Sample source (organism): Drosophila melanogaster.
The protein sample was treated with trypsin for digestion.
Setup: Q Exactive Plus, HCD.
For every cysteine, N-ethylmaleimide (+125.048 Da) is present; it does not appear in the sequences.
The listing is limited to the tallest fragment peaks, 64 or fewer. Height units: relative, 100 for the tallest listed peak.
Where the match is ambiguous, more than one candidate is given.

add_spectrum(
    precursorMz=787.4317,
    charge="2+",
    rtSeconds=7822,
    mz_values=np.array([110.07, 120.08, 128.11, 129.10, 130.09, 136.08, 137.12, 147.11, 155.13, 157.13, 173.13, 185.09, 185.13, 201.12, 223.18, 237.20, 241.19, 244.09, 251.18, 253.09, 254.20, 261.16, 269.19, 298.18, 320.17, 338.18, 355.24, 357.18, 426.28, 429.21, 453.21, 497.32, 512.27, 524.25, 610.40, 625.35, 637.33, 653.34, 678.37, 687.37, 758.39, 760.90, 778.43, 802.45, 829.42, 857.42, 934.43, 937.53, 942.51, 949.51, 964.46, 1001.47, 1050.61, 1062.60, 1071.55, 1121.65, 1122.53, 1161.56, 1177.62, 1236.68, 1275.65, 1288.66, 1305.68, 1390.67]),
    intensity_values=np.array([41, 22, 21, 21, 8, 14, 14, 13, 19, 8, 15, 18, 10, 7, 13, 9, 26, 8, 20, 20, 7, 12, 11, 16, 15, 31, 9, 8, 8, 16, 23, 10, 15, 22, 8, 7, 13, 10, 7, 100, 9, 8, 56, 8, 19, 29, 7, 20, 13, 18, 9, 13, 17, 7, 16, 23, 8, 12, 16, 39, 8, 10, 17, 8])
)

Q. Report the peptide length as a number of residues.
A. Residue count: 14.

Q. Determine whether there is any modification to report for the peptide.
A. Yes, this peptide has a heavy SILAC label on K14.

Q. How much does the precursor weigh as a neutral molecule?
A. First m/z − 1.00728, then × 2: 1572.849 Da.

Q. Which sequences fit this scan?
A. SLHDALCVLAATVK[Label:13C(6)15N(2)]
Posterior probability: 0.99
Other contenders: none

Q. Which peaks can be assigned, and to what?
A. [(155.13, "y1"), (254.20, "y2"), (355.24, "y3"), (426.28, "y4"), (497.32, "y5"), (610.40, "y6"), (937.53, "y8"), (1050.61, "y9"), (1121.65, "y10"), (1236.68, "y11"), (687.37, "y12^2+"), (201.12, "b2"), (338.18, "b3"), (453.21, "b4"), (524.25, "b5"), (637.33, "b6"), (964.46, "b8"), (137.12, "y1-H2O"), (678.37, "y12-H2O^2+"), (320.17, "b3-H2O"), (173.13, "a2"), (778.43, "p-H2O^2+"), (157.13, "int(AL-CO)"), (185.13, "int(AL)"), (253.09, "int(HD)"), (110.07, "Imm-H")]

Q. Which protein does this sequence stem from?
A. T-complex protein 1 subunit beta (CCT2, Q9W392), residues 389 to 402.